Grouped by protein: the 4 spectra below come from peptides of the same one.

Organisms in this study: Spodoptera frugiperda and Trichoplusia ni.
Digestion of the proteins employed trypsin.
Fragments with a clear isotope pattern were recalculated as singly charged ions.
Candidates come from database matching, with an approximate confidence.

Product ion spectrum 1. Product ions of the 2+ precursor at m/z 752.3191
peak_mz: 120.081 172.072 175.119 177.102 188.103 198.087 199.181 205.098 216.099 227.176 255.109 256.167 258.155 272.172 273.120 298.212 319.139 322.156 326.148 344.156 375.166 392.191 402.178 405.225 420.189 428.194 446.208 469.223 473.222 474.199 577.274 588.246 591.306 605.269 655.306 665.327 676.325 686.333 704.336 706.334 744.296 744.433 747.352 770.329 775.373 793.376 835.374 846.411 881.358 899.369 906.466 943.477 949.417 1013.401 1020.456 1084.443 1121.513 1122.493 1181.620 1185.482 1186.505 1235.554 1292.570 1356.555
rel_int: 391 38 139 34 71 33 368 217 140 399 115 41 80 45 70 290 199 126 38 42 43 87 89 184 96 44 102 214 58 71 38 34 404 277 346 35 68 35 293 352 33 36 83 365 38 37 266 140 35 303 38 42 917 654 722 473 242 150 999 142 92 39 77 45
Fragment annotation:
* 175.119 = y1+
* 322.156 = y2+
* 469.223 = y3+
* 655.306 = y4+
* 770.329 = y5+
* 899.369 = y6+
* 1013.401 = y7+
* 1084.443 = y8+
* 1185.482 = y9+
* 1356.555 = y11+
* 205.098 = b2+
* 319.139 = b3+
* 420.189 = b4+
* 605.269 = b6+
* 258.155 = y2-CH4SO+
* 405.225 = y3-CH4SO+
* 591.306 = y4-CH4SO+
* 706.334 = y5-CH4SO+
* 835.374 = y6-CH4SO+
* 881.358 = y6-H2O+
* 949.417 = y7-CH4SO+
* 1020.456 = y8-CH4SO+
* 1292.570 = y11-CH4SO+
* 402.178 = b4-H2O+
* 473.222 = b5-H2O+
* 474.199 = b5-NH3+
* 588.246 = b6-NH3+
* 177.102 = a2+
* 392.191 = a4+
* 577.274 = a6+
* 255.109 = int(GNT-H2O)
* 273.120 = int(GNT)
* 344.156 = int(GNTA)
* 120.081 = imm(F)
Possible peptides: {"FGNTANEDWFM[+15.9949]R": 0.99}

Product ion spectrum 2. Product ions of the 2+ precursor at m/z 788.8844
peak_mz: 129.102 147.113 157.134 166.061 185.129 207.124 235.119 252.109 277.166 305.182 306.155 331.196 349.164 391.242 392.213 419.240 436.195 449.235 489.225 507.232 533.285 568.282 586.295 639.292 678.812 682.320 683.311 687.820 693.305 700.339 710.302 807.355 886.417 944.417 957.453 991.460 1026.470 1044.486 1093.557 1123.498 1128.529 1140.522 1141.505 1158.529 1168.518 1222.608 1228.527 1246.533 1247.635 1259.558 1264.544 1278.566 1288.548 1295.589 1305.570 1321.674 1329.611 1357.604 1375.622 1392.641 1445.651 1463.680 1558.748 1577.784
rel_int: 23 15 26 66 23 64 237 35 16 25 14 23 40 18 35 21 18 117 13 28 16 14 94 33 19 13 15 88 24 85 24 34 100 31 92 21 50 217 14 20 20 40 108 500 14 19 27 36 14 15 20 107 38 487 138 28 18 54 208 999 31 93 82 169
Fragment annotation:
* 147.113 = y1+
* 305.182 = y3+
* 392.213 = y4+
* 449.235 = y5+
* 586.295 = y6+
* 700.339 = y7+
* 886.417 = y8+
* 957.453 = y9+
* 1044.486 = y10+
* 1158.529 = y11+
* 1295.589 = y12+
* 1392.641 = y13+
* 1463.680 = y14+
* 185.129 = b2+
* 419.240 = b4+
* 533.285 = b5+
* 1128.529 = b10+
* 1329.611 = b13+
* 129.102 = y1-H2O+
* 568.282 = y6-H2O+
* 683.311 = y7-NH3+
* 1026.470 = y10-H2O+
* 1140.522 = y11-H2O+
* 1141.505 = y11-NH3+
* 1278.566 = y12-NH3+
* 639.292 = y12-H2O++
* 1375.622 = y13-NH3+
* 687.820 = y13-H2O++
* 157.134 = a2+
* 207.124 = int(PH-CO)
* 235.119 = int(PH)
* 252.109 = int(HN)
* 306.155 = int(APH)
* 349.164 = int(PHN)
* 436.195 = int(PHNS)
* 507.232 = int(PHNSA)
Possible peptides: {"LAPHNSAWNHGSGTK": 0.99}

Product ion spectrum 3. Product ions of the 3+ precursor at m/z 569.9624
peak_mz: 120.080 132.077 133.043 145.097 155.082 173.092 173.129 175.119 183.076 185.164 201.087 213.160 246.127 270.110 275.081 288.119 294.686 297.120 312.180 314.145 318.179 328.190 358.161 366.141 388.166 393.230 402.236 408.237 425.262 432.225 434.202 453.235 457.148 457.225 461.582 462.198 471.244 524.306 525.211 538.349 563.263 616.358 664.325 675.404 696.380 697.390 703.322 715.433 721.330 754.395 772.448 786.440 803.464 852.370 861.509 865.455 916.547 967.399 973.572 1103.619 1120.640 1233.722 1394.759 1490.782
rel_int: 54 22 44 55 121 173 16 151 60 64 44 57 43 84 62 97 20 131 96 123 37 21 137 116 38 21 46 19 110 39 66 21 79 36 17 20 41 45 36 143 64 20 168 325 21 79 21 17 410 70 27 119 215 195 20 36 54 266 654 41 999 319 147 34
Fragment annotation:
* 175.119 = y1+
* 312.180 = y2+
* 425.262 = y3+
* 538.349 = y4+
* 675.404 = y5+
* 803.464 = y6+
* 402.236 = y6++
* 916.547 = y7+
* 973.572 = y8+
* 1120.640 = y9+
* 1233.722 = y10+
* 697.390 = y11++
* 754.395 = y12++
* 201.087 = b2+
* 408.237 = y3-NH3+
* 786.440 = y6-NH3+
* 1103.619 = y9-NH3+
* 1490.782 = y12-NH3+
* 183.076 = b2-H2O+
* 297.120 = b3-H2O+
* 457.148 = b4-H2O+
* 173.092 = a2+
* 275.081 = int(NC[+57.0215])
* 318.179 = int(LFG)
* 388.166 = int(NC[+57.0215]L)
* 120.080 = imm(F)
* 133.043 = imm(C(cam))
Possible peptides: {"EANC[+57.0215]LFGIQHLIHR": 0.99}

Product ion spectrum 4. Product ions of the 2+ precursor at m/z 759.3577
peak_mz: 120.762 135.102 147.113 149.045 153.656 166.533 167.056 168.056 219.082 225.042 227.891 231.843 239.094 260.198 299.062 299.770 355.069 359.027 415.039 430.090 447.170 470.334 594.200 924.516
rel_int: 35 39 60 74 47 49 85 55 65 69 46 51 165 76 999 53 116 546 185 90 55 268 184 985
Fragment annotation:
* 147.113 = y1+
* 260.198 = y2+
* 470.334 = y4+
* 924.516 = y8+
* 219.082 = b2+
* 447.170 = b4+
* 594.200 = b5+
Possible peptides: {"M[+15.9949]ANNM[+15.9949]PNNEPILK": 0.99}

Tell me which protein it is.
Eukaryotic translation initiation factor 4 gamma 3 isoform X1 (LOC113495640, A0A7E5VPR5, Trichoplusia ni).